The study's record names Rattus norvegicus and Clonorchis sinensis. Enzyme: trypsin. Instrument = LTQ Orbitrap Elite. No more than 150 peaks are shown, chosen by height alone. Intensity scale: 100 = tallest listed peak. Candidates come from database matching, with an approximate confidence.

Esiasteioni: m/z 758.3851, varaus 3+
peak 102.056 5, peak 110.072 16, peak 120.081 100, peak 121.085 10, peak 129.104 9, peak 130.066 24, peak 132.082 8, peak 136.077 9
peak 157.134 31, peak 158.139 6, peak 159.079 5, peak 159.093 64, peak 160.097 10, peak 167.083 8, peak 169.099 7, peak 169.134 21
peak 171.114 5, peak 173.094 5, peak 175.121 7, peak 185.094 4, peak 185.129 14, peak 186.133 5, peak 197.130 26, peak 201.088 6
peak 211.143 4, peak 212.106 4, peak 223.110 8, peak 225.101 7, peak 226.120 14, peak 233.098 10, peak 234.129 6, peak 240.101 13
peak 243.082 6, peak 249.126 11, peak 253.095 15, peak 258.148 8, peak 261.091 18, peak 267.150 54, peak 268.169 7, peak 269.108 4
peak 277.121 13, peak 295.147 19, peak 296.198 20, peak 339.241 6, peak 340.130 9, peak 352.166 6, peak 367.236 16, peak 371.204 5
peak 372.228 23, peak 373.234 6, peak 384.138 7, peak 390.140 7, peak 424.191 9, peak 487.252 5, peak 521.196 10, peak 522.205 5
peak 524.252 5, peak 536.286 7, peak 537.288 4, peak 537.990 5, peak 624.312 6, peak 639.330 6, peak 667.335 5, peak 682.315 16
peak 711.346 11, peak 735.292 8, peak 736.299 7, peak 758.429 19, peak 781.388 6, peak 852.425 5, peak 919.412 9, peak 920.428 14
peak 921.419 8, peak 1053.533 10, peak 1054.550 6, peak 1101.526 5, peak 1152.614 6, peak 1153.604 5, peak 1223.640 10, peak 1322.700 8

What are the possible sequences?
FFEMEAPVVAVGTALSHDPQK
How sure: very high

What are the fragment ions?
[(372.228, "y3"), (487.252, "y4"), (624.312, "y5"), (711.346, "y6"), (1053.533, "y10"), (1152.614, "y11"), (1223.640, "y12"), (1322.700, "y13"), (295.147, "b2"), (424.191, "b3"), (129.104, "y1-H2O"), (258.148, "y2-NH3"), (1054.550, "y20-H2O^2"), (267.150, "a2"), (268.169, "int(APV)"), (296.198, "int(PVV)"), (340.130, "int(SHD)"), (367.236, "int(APVV)"), (102.056, "imm. E"), (110.072, "imm. H"), (120.081, "imm. F"), (121.085, "imm. F+i"), (373.234, "y3+i")]

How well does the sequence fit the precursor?
That is an error of +6.0 ppm, since the calculated m/z is 758.3805.